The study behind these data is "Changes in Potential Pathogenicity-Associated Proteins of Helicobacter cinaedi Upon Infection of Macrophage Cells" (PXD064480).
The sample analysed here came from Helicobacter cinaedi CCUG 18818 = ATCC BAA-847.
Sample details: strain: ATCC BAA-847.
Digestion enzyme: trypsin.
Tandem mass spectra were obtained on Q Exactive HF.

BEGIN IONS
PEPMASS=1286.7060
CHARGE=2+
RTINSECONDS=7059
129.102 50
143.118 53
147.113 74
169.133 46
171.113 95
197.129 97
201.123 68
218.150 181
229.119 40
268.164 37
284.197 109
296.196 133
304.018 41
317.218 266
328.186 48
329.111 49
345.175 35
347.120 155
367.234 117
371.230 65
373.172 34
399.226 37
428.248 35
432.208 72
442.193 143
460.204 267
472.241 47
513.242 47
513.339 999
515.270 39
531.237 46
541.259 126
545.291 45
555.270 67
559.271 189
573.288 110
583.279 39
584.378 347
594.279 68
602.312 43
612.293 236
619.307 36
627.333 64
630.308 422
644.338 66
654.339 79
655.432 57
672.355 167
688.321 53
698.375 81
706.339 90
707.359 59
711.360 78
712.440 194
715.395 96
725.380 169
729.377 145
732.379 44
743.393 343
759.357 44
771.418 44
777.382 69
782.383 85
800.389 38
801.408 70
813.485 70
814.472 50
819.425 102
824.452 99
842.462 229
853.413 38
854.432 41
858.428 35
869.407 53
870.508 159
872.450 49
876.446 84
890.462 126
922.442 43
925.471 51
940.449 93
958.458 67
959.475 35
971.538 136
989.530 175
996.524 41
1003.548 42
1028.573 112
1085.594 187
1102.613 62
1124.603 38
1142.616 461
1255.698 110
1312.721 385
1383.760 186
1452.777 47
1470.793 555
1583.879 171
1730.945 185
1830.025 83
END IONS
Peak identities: y1-H2O (129.102), a2 (143.118), y1 (147.113), int. PV-CO (169.133), b2 (171.113), int. PV (197.129), y2-NH3 (201.123), y2 (218.150), int. DI (229.119), int. APV (268.164), b3 (284.197), int. PVV (296.196), y3 (317.218), int. DIV (328.186), int. LSGS (345.175), int. SGSD (347.120), int. APVV (367.234), b4 (371.230), int. GSDI (373.172), b5 (428.248), y5 (513.339), y6 (584.378), a7 (602.312), b7-H2O (612.293), b7 (630.308), y8 (712.440), a8 (715.395), b8-H2O (725.380), b8 (743.393), y9 (813.485), a9 (814.472), b9-H2O (824.452), b9 (842.462), y10 (870.508), b10 (989.530), y12 (1028.573), y13 (1085.594), b11 (1102.613), y14-H2O (1124.603), y14 (1142.616), y15 (1255.698), y16 (1312.721), y17 (1383.760), y18-H2O (1452.777), y18 (1470.793), y19 (1583.879), y20 (1730.945), y21 (1830.025)
Interpretation: AVLSGSDIVFISAGLGGGTGTGAAPVVAK [0.99]
Modified residues: none
Formula: C114H190N30O37
Intensity explained: 67%
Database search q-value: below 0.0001
Neutral mass: 2571.397 Da